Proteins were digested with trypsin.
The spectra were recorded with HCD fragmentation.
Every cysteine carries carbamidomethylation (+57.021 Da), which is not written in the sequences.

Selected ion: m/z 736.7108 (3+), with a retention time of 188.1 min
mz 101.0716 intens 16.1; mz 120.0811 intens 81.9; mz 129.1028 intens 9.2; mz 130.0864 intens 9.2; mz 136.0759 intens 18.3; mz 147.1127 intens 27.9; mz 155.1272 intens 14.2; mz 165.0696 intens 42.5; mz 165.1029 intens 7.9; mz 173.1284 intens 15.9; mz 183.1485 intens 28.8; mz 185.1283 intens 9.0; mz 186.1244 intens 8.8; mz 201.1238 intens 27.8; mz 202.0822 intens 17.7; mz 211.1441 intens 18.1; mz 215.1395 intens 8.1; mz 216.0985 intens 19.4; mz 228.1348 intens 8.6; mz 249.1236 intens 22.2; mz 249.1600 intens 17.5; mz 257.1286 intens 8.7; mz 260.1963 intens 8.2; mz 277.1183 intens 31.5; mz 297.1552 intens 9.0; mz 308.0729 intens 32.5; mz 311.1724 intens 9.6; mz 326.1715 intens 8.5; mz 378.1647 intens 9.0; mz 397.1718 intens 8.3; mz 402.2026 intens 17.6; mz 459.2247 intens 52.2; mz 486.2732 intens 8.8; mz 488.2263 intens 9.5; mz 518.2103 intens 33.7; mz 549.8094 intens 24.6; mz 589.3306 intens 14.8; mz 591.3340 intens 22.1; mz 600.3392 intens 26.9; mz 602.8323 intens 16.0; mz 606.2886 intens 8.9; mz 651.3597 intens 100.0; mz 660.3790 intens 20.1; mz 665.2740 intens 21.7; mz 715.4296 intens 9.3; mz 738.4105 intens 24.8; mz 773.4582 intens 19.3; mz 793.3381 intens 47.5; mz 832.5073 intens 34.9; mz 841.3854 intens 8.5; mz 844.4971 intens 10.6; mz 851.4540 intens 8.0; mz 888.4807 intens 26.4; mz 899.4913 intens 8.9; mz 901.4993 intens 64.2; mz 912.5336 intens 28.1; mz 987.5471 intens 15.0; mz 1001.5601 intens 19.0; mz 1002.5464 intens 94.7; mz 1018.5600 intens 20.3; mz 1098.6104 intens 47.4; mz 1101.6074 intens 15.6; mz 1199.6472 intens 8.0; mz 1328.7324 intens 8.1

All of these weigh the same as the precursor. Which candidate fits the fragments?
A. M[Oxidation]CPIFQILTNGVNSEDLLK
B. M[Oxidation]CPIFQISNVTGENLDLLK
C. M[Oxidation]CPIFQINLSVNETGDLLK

B fits best.

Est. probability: 0.99
Interpreted peaks:
mz,ion
1002.55,y9
120.08,immonium F
901.50,y8
793.34,b6
518.21,b4
308.07,b2
147.11,y1
665.27,b5
101.07,immonium Q
1101.61,y10
715.43,y6
129.10,y1-H2O
130.09,y1-NH3
486.27,internal-PIFQ
260.20,y2